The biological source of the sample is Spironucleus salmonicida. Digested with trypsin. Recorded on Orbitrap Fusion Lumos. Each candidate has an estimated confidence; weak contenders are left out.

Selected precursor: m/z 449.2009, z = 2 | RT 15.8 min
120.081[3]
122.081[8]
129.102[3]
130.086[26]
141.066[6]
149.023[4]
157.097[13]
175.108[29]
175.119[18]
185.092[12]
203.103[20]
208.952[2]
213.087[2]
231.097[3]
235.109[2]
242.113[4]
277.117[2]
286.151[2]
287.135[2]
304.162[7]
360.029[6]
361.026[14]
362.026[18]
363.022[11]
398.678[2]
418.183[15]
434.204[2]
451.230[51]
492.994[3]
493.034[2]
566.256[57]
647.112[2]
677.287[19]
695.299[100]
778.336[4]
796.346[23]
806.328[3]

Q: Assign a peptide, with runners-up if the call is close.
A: {"TTEDFER": 0.99}

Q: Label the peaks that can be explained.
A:
| m/z | ion |
|---|---|
| 695.30 | y(5) |
| 566.26 | y(4) |
| 451.23 | y(3) |
| 175.11 | a(2) |
| 796.35 | y(6) |
| 203.10 | b(2) |
| 677.29 | y(5)-H2O |
| 175.12 | y(1) |
| 185.09 | b(2)-H2O |
| 304.16 | y(2) |
| 778.34 | y(6)-H2O |
| 231.10 | internal-TE |
| 120.08 | imm(F) |
| 277.12 | internal-FE |
| 434.20 | y(3)-NH3 |
| 398.68 | y(6)++ |
| 213.09 | internal-TE-H2O |
| 287.14 | y(2)-NH3 |
| 286.15 | y(2)-H2O |

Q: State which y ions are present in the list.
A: y1, y2, y3, y4, y5 and y6.

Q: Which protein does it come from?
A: Uncharacterized protein (SS50377_16637, V6LGA9), residues 233 to 239.